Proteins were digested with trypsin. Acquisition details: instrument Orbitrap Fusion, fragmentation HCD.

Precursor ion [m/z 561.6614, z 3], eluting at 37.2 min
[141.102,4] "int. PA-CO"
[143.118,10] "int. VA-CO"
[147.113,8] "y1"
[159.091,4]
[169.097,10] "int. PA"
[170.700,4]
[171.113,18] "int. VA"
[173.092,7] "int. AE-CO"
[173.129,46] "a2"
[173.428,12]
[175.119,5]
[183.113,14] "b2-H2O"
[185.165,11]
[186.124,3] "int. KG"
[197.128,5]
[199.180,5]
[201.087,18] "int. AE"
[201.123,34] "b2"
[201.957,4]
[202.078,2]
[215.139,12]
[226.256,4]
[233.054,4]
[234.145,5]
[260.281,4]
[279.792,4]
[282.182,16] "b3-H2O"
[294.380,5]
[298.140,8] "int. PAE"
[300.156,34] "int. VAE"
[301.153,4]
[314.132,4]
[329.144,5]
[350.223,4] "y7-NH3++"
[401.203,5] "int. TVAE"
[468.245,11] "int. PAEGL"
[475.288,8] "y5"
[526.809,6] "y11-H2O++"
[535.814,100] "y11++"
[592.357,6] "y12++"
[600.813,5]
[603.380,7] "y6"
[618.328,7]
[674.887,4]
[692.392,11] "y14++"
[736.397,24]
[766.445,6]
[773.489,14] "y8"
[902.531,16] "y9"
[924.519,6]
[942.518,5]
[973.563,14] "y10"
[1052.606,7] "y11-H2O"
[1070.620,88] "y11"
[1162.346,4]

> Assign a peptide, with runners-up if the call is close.
VTVAEIPAEGLKGLGTK, almost certain, 99%

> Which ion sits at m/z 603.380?
What appears at m/z 603.380 is y6, namely the last 6 residues (KGLGTK), charge 1+.

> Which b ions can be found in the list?
b2.

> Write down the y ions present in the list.
y1, y5, y6, y8, y9, y10, y11, y12 and y14.